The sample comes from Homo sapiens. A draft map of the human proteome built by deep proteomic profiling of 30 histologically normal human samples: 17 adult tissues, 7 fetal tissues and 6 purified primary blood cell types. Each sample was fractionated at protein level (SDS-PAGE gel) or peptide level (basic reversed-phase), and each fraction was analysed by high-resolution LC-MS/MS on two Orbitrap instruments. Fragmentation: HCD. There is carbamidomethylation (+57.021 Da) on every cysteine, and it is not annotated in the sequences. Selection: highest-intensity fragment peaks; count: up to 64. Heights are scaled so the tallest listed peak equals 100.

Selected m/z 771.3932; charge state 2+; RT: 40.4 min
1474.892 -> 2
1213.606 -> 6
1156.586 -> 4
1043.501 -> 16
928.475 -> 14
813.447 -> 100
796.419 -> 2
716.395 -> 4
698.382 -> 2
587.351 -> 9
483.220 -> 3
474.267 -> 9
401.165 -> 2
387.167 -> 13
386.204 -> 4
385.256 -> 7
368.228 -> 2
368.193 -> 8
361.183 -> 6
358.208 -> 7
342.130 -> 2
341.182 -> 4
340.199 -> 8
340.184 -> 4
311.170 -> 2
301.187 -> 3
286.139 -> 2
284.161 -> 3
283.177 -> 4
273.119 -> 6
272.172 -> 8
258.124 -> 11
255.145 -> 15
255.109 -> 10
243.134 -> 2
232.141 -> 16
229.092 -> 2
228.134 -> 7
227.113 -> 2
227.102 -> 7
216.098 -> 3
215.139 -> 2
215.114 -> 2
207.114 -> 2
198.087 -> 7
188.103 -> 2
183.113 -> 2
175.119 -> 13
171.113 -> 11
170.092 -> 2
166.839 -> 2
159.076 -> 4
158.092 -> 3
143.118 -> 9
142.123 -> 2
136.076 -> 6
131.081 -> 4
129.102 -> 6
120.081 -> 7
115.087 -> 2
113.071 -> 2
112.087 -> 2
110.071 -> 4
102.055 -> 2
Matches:
  IGGTGLDDPEILEGR [near certain]
Theoretical neutral mass: 1540.7733 Da | Explained intensity: 69% | Cleavages seen: 13 of 14 | Protein match: S-methyl-5'-thioadenosine phosphorylase (MTAP, Q13126) | Residues: 15-29 | Organism: Homo sapiens | Neutral mass: 1540.772 Da | Order not fixed by the main ion series: I1-G2
Peaks accounted for:
1474.892 -> 2 "none"
1213.606 -> 6 "y11"
1156.586 -> 4 "y10"
1043.501 -> 16 "y9"
928.475 -> 14 "y8"
813.447 -> 100 "y7"
796.419 -> 2 "y7-NH3"
716.395 -> 4 "y6"
698.382 -> 2 "y6-H2O"
587.351 -> 9 "y5"
483.220 -> 3 "none"
474.267 -> 9 "y4"
401.165 -> 2 "int GLDD"
387.167 -> 13 "none"
386.204 -> 4 "b5"
385.256 -> 7 "none"
368.228 -> 2 "none"
368.193 -> 8 "b5-H2O"
361.183 -> 6 "y3"
358.208 -> 7 "a5"
342.130 -> 2 "int DPE"
341.182 -> 4 "none"
340.199 -> 8 "none"
340.184 -> 4 "int PEI"
311.170 -> 2 "b4-H2O"
301.187 -> 3 "none"
286.139 -> 2 "int GLD"
284.161 -> 3 "none"
283.177 -> 4 "none"
273.119 -> 6 "int GGTG"
272.172 -> 8 "none"
258.124 -> 11 "none"
255.145 -> 15 "none"
255.109 -> 10 "none"
243.134 -> 2 "int EI"
232.141 -> 16 "y2"
229.092 -> 2 "none"
228.134 -> 7 "b3"
227.113 -> 2 "none"
227.102 -> 7 "int PE"
216.098 -> 3 "int GGT"
215.139 -> 2 "int EI-CO"
215.114 -> 2 "y2-NH3"
207.114 -> 2 "none"
198.087 -> 7 "int GGT-H2O"
188.103 -> 2 "none"
183.113 -> 2 "none"
175.119 -> 13 "y1"
171.113 -> 11 "b2"
170.092 -> 2 "none"
166.839 -> 2 "none"
159.076 -> 4 "int GT"
158.092 -> 3 "y1-NH3"
143.118 -> 9 "a2"
142.123 -> 2 "none"
136.076 -> 6 "none"
131.081 -> 4 "int GT-CO"
129.102 -> 6 "none"
120.081 -> 7 "none"
115.087 -> 2 "none"
113.071 -> 2 "none"
112.087 -> 2 "imm(R-NH3)"
110.071 -> 4 "none"
102.055 -> 2 "imm(E)"